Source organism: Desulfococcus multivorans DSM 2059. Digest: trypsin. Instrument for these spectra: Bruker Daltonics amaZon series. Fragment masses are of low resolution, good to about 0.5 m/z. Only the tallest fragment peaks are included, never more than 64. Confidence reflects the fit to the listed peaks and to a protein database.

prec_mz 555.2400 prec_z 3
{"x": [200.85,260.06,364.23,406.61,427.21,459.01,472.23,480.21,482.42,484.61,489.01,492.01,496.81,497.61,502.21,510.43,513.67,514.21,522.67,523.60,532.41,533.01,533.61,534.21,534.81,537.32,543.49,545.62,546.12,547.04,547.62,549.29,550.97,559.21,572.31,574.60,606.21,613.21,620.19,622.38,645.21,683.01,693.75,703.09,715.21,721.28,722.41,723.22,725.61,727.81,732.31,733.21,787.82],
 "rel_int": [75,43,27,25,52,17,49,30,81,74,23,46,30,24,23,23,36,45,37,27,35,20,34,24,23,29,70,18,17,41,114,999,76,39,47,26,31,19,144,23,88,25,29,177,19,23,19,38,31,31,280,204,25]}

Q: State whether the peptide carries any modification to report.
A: Nope.

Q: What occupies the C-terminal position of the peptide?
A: Lysine (K).

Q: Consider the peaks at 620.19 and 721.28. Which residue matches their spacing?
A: The interval measures 101.09 and matches threonine (T), residue mass 101.05.

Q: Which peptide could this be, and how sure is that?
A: AESDSGHGAMTGGMDLK
ID confidence: very high, 99%

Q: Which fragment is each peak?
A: precursor-18(3+) at 549.29, y(15)(2+) at 732.31, b(15)(2+) or y(7)-18 at 703.09, y(6) at 620.19, b(14)(2+) at 645.21, b(6) at 547.04, y(11)(2+) at 559.21, b(11)(2+) at 522.67, b(9)(2+) at 406.61, y(7) at 721.28